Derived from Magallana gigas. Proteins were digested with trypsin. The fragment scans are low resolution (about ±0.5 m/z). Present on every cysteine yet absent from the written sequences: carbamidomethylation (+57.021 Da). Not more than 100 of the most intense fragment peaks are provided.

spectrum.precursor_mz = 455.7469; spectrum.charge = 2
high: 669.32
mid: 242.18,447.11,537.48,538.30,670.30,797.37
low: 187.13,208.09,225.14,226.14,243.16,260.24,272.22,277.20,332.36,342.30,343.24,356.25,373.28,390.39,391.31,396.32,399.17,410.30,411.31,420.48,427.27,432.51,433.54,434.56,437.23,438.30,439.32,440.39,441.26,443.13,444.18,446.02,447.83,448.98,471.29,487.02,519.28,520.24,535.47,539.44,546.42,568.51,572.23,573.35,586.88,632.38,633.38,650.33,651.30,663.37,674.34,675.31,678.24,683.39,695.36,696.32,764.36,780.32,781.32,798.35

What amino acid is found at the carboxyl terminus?
Lysine, symbol K.

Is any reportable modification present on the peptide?
No, none to report.

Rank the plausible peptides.
IQMFMLK - 0.99

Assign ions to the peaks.
669.32 (y5), 242.18 (b2), 797.37 (y6), 538.30 (y4), 670.30 (y5 isotope), 225.14 (b2-NH3), 780.32 (y6-NH3), 399.17 (y6(2+)), 764.36 (b6), 798.35 (y6 isotope), 539.44 (y4 isotope), 781.32 (y6-NH3 isotope)

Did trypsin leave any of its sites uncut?
The peptide contains none.

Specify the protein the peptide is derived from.
Glycine--tRNA ligase (CGI_10023418, K1QBV3), residues 357 to 363; number of other genes with the same peptide: 3.